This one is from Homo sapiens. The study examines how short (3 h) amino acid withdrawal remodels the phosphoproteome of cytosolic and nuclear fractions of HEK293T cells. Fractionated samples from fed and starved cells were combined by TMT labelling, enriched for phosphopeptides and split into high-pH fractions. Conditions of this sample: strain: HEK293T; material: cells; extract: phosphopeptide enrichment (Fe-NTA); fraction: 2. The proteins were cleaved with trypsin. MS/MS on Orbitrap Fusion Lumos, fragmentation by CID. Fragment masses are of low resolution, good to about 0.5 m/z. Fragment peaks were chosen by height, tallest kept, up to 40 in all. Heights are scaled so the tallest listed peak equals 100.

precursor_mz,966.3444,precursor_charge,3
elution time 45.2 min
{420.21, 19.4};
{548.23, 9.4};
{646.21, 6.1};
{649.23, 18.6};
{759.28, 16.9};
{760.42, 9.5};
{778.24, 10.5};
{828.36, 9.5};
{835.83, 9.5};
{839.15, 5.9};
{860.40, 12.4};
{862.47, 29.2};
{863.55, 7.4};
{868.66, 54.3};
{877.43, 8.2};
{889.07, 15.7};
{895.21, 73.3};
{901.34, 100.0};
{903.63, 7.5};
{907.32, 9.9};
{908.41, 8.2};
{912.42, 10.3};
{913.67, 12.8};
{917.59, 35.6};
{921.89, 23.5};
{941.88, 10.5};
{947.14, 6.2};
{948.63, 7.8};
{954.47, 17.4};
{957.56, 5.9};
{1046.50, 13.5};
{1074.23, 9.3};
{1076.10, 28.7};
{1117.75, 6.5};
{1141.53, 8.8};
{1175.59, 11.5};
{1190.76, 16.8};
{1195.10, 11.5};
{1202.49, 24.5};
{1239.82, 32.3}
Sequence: (tmt)-EATDITADS(ph)S(ph)S(ph)EFS(ph)EETGASGTR
Estimated probability: 80%
Alternatives: none
Observed mass: 2896.011 Da
Peak labels: 420.21 -> y4, 548.23 -> y6, 649.23 -> y7, 778.24 -> y8, 907.32 -> y9, 1074.23 -> y10, 646.21 -> b4, 860.40 -> b6, 1046.50 -> b8, 839.15 -> b12^2, 912.42 -> b13^2, 1175.59 -> b17^2, 1239.82 -> b19^2, 877.43 -> y15-H3PO4^2, 947.14 -> b14-H3PO4^2, 1076.10 -> b16-H3PO4^2, 759.28 -> b5 or y13^2